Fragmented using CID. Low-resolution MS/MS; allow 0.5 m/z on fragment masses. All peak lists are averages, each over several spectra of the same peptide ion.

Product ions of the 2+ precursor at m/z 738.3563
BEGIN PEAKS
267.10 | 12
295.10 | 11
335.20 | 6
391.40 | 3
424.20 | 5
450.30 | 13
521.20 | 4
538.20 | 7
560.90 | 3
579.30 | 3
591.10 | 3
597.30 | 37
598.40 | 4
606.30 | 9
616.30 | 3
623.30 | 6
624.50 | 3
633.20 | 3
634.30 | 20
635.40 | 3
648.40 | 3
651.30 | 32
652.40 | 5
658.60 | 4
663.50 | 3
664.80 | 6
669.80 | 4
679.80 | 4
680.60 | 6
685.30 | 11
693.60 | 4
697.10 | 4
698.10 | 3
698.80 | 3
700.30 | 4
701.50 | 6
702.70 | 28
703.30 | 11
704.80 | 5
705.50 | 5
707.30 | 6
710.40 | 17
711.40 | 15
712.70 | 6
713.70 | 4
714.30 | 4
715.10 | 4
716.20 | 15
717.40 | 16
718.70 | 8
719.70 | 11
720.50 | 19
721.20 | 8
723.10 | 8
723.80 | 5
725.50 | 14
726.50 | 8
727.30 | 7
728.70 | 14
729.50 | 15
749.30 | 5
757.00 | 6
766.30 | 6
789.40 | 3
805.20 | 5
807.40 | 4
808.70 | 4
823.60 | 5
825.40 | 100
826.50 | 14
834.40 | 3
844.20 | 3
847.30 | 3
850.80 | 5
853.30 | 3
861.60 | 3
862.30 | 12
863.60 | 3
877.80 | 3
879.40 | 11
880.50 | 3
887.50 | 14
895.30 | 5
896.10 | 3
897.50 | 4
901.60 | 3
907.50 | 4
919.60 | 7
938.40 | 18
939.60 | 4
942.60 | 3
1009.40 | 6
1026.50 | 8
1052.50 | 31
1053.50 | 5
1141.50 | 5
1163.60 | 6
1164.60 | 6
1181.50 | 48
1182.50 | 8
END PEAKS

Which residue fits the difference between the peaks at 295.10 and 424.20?
They sit 129.10 apart, and that matches glutamate (E) (residue mass 129.04).

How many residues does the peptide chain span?
A total of 12 residues.

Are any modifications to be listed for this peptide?
No, none to report.

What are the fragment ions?
a2 at 267.10, b2 at 295.10, y3 at 335.20, b3 at 424.20, y4 at 450.30, b4-NH3 at 521.20, b4 at 538.20, y5-H2O at 579.30, y5 at 597.30, y5+i at 598.40, a5 at 623.30, b5-H2O at 633.20, b5-NH3 at 634.30, b5-NH3+i at 635.40, b5 at 651.30, b5+i at 652.40, y6 at 710.40, parent-H2O^2 at 729.50, b6-NH3 at 749.30, b6 at 766.30, y7-H2O at 807.40, y7 at 825.40, y7+i at 826.50, b7-NH3 at 862.30, b7 at 879.40, b7+i at 880.50, y8 at 938.40, y8+i at 939.60, b8-NH3 at 1009.40, b8 at 1026.50, y9 at 1052.50, y9+i at 1053.50, b9 at 1141.50, y10-H2O at 1163.60, y10 at 1181.50, y10+i at 1182.50

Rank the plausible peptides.
* FFENIDIFDSTK: 0.99